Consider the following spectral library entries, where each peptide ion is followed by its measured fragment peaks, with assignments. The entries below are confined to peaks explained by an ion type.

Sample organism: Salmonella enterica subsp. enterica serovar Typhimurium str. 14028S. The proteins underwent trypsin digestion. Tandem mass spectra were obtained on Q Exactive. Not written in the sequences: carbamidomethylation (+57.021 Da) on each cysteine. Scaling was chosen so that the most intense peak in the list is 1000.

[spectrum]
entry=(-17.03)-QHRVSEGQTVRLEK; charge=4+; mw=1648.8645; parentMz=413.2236
mz, relative abundance, label
129.102, 88, y1-18
130.087, 69, y1-17
147.113, 76, y1
203.103, 45, b3^2
221.104, 50, a2
249.099, 64, b2
252.638, 18, b4^2
258.145, 11, y2-18
351.669, 27, b6-18^2
389.186, 43, b7^2
405.200, 136, b3
421.217, 29, b11^3
453.218, 27, b8^2
476.275, 121, a4
494.731, 11, b9-18^2
501.926, 17, b13^3
504.269, 37, b4
521.288, 34, y9-18^2
530.293, 41, y9^2
545.341, 22, y4
573.286, 74, b5-18
591.301, 151, b5
627.385, 15, y5-17
644.407, 35, y5
692.347, 24, a6
720.344, 126, b6
728.429, 14, y6-17
745.455, 140, y6
777.365, 29, b7
855.503, 47, y7-18
930.536, 164, y8
1146.605, 105, y10
1261.640, 48, b11
1401.779, 114, y12
1538.849, 52, y13
1649.869, 1000, p
Chance of being right: 99%

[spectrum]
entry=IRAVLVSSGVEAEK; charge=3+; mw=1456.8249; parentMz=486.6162
mz, relative abundance, label
129.103, 1000, y1-18
130.086, 457, y1-17
147.113, 783, y1
270.193, 121, b2
440.301, 221, b4
553.383, 814, b5
632.320, 253, y6
652.452, 236, b6
719.358, 203, y7
806.390, 304, y8
Chance of being right: 99%

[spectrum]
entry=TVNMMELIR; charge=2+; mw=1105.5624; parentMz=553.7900
mz, relative abundance, label
86.097, 44, imm(L/I)
173.129, 614, a2
175.120, 38, y1
201.124, 194, b2
315.166, 75, b3
530.328, 63, y4
661.374, 298, y5
792.403, 195, y6
889.430, 98, y7-17
906.455, 1000, y7
Chance of being right: 99%

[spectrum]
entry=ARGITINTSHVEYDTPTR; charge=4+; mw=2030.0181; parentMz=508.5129
mz, relative abundance, label
175.119, 146, y1
187.113, 103, y3^2
250.152, 56, b5^2
356.191, 73, y3-17
370.257, 160, a4
373.220, 725, y3
398.251, 96, b4
471.307, 197, a5
474.263, 323, y4
481.288, 316, b5-18
499.300, 1000, b5
526.288, 193, b10^2
550.260, 82, y9-18^2
559.268, 201, y9^2
571.292, 103, y5-18
575.815, 102, b11^2
584.388, 114, a6
589.295, 110, y5
612.380, 103, b6
631.827, 110, b12-17^2
653.302, 78, y11^2
701.823, 26, y12-17^2
752.363, 148, y6
779.381, 237, b14^2
863.393, 121, y7-18
881.400, 263, y7
914.503, 192, b9
980.471, 273, y8
1279.674, 501, b12
1401.637, 450, y12-18
1419.639, 285, y12
Chance of being right: 99%

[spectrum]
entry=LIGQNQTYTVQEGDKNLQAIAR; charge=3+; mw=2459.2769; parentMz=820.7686
mz, relative abundance, label
186.087, 41, int GQ
199.181, 263, a2
227.176, 40, b2
430.279, 35, y4
558.336, 41, y5
785.464, 52, y7
959.495, 50, y17-17^2
1085.606, 59, y10
1109.050, 16, y20-17^2
1214.653, 67, y11
1342.718, 80, y12
1542.832, 161, y14
1705.882, 187, y15
1806.931, 397, y16
2049.043, 433, y18
2217.096, 283, y20-17
2234.111, 1000, y20
Chance of being right: 99%